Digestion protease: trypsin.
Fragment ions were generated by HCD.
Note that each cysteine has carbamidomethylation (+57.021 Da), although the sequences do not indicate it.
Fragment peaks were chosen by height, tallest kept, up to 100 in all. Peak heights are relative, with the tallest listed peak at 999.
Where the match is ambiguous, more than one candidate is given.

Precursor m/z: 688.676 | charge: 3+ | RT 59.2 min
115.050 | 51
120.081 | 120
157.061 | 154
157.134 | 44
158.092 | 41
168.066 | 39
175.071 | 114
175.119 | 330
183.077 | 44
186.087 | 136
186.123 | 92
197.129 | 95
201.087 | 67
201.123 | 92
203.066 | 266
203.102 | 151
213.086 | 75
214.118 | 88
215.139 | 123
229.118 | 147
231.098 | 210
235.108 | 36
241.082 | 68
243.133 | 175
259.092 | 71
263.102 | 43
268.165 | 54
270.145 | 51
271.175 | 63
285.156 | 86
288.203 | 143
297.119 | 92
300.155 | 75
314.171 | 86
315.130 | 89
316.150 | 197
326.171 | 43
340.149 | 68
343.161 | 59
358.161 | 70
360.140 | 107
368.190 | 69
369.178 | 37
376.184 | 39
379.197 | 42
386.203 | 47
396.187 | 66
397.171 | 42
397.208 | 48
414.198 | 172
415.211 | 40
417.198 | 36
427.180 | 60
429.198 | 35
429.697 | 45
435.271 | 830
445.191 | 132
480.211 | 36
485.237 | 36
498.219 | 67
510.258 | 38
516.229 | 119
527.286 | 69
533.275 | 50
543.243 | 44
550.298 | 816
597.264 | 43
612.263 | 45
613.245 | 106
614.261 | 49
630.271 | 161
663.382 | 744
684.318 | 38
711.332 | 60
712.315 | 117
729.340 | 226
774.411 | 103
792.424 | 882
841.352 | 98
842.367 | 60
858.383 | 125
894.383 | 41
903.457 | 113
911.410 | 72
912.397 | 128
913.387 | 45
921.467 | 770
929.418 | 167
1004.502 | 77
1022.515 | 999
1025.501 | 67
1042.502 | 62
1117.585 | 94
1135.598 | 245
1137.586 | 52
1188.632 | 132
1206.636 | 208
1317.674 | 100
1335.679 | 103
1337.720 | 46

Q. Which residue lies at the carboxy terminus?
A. Arginine, i.e. R.

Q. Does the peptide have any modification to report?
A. Yes (deamidation on Q12).

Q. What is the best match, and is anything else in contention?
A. SDLEANVEALTQ[+0.9840]EIDFLR
Reliability: very strong, 99%

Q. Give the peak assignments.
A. 175.119 -> y1 +R, 288.203 -> y2 +L, 435.271 -> y3 +F, 550.298 -> y4 +D, 663.382 -> y5 +I, 792.424 -> y6 +E, 921.467 -> y7 +Q[+0.9840], 1022.515 -> y8 +T, 1135.598 -> y9 +L, 1206.636 -> y10 +A, 1335.679 -> y11 +E, 203.066 -> b2 +SD, 316.150 -> b3 +L, 445.191 -> b4 +E, 516.229 -> b5 +A, 630.271 -> b6 +N, 729.340 -> b7 +V, 858.383 -> b8 +E, 929.418 -> b9 +A, 1042.502 -> b10 +L, 158.092 -> y1-NH3, 271.175 -> y2-NH3, 533.275 -> y4-NH3, 774.411 -> y6-H2O, 903.457 -> y7-H2O, 1004.502 -> y8-H2O, 1117.585 -> y9-H2O, 1188.632 -> y10-H2O, 1317.674 -> y11-H2O, 427.180 -> b4-H2O, 498.219 -> b5-H2O, 612.263 -> b6-H2O, 613.245 -> b6-NH3, 711.332 -> b7-H2O, 712.315 -> b7-NH3, 841.352 -> b8-NH3, 911.410 -> b9-H2O, 912.397 -> b9-NH3, 175.071 -> a2, 417.198 -> a4, 183.077 -> internal EA-H2O, 186.087 -> internal AN, 186.123 -> internal NV-CO, 197.129 -> internal LT-H2O, 201.087 -> internal EA, 201.123 -> internal DL-CO, 203.102 -> internal TQ[+0.9840]-CO, 213.086 -> internal TQ[+0.9840]-H2O, 214.118 -> internal NV, 215.139 -> internal LT, 229.118 -> internal DL, 231.098 -> internal TQ[+0.9840], 235.108 -> internal DF-CO, 241.082 -> internal Q[+0.9840]E-H2O, 243.133 -> internal LE, 259.092 -> internal Q[+0.9840]E, 263.102 -> internal DF, 285.156 -> internal ANV, 297.119 -> internal EAN-H2O, 300.155 -> internal VEA, 314.171 -> internal LEA, 315.130 -> internal EAN, 340.149 -> internal DLE-H2O, 343.161 -> internal NVE, 358.161 -> internal DLE, 360.140 -> internal TQ[+0.9840]E, 376.184 -> internal IDF, 414.198 -> internal EANV, 429.198 -> internal DLEA, 120.081 -> imm(F)

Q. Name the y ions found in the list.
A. y1, y2, y3, y4, y5, y6, y7, y8, y9, y10 and y11.

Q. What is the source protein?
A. Putative keratin-87 protein (KRT87P, A6NCN2), residues 55 to 72.

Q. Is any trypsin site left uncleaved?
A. Zero missed sites.

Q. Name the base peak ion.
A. The peak at m/z 1022.515 is assigned to y8, which represents the last 8 residues (TQEIDFLR), charge 1+.